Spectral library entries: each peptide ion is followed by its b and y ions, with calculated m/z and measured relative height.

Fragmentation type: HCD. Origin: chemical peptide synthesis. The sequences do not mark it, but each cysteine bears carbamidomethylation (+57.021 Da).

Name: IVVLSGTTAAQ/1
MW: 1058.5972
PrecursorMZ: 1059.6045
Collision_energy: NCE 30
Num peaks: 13
147.076 21 y_1+
213.160 62 b_2+
218.114 25 y_2+
289.151 12 y_3+
312.228 100 b_3+
390.198 12 y_4+
425.312 29 b_4+
512.344 15 b_5+
569.366 17 b_6+
635.299 14 y_7+
670.413 10 b_7+
842.498 9 b_9+
913.535 7 b_10+

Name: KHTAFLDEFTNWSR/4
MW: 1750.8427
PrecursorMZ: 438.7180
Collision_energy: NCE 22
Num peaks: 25
175.119 7 y_1+
219.627 4 b_4++
224.619 9 y_3++
262.151 51 y_2+
266.161 4 b_2+
281.640 10 y_4++
293.161 8 b_5++
332.164 10 y_5++
349.703 12 b_6++
367.209 5 b_3+
397.533 7 b_10+++
407.216 34 b_7++
448.230 88 y_3+
471.738 100 b_8++
497.574 3 b_12+++
545.272 67 b_9++
562.273 90 y_4+
585.314 12 b_5+
595.796 18 b_10++
652.817 13 b_11++
663.321 27 y_5+
698.398 8 b_6+
810.389 3 y_6+
813.425 10 b_7+
942.468 25 b_8+

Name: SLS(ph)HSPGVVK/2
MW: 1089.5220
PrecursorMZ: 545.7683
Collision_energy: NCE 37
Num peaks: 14
147.113 100 y_1+
201.123 13 b_2+
246.181 47 y_2+
345.250 2 y_3+
362.211 11 y_7++
402.271 4 y_4+
445.710 4 y_8++
499.324 40 y_5+
586.356 34 y_6+
592.213 5 b_5+
723.415 9 y_7+
746.287 5 b_7+
845.355 4 b_8+
890.413 2 y_8+